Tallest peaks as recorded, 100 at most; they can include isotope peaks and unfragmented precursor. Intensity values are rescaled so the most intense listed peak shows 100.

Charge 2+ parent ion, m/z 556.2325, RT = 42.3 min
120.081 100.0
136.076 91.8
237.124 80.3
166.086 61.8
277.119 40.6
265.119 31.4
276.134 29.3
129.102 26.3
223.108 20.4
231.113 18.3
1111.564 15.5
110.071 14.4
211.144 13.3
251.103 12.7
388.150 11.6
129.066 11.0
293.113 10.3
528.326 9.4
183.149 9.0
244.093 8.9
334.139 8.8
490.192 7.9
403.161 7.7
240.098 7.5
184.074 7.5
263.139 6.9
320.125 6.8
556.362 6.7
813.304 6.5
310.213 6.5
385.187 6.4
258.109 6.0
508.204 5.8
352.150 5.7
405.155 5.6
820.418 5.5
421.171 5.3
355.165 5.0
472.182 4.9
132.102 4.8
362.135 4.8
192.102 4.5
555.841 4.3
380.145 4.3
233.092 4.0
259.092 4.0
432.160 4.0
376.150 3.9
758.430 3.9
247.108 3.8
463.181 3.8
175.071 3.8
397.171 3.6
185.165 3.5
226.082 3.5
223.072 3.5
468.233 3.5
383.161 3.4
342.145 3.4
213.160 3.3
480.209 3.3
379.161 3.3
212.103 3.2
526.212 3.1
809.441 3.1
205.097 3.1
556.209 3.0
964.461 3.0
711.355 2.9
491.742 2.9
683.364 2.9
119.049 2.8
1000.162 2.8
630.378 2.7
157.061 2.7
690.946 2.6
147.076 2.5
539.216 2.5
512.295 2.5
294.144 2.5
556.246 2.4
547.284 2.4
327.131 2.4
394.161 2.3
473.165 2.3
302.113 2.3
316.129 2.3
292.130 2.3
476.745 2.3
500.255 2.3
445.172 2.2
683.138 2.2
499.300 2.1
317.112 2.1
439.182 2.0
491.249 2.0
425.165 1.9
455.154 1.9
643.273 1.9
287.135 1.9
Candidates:
1. TYSSSYEQF: 0.99
Formula: C50H66N10O19 | Calculated monoisotopic mass: 1110.4506 Da | Precursor mass error: -0.1 ppm | Cleavages seen: 6 of 8 | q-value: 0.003 | Protein: SRSF protein kinase 2 (SRPK2, P78362) | Taxon: Homo sapiens | Measured neutral mass: 1110.450 Da | Order taken from the database: T1-Y2, Y6-E7
Annotated peaks: 166.086 y1, 294.144 y2, 265.119 b2, 352.150 b3, 439.182 b4, 526.212 b5, 276.134 y2-H2O, 277.119 y2-NH3, 247.108 b2-H2O, 334.139 b3-H2O, 421.171 b4-H2O, 508.204 b5-H2O, 237.124 a2, 147.076 internal SS-CO, 157.061 internal SS-H2O, 175.071 internal SS, 223.108 internal YS-CO, 233.092 internal YS-H2O, 240.098 internal EQ-H2O, 251.103 internal YS, 258.109 internal EQ, 293.113 internal YE, 362.135 internal SYE-H2O, 380.145 internal SYE, 425.165 internal YSSS, 120.081 imm. F, 136.076 imm. Y

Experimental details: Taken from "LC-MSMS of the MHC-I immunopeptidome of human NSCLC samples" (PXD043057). The sample was sourced from Homo sapiens. The sample: material: lung tumor tissue; clinical group: non-small cell lung carcinoma; extract: MHC class I immunoprecipitation (W6/32), eluted peptides. No protease digestion was performed before the peptides were measured. The measurements were made on orbitrap.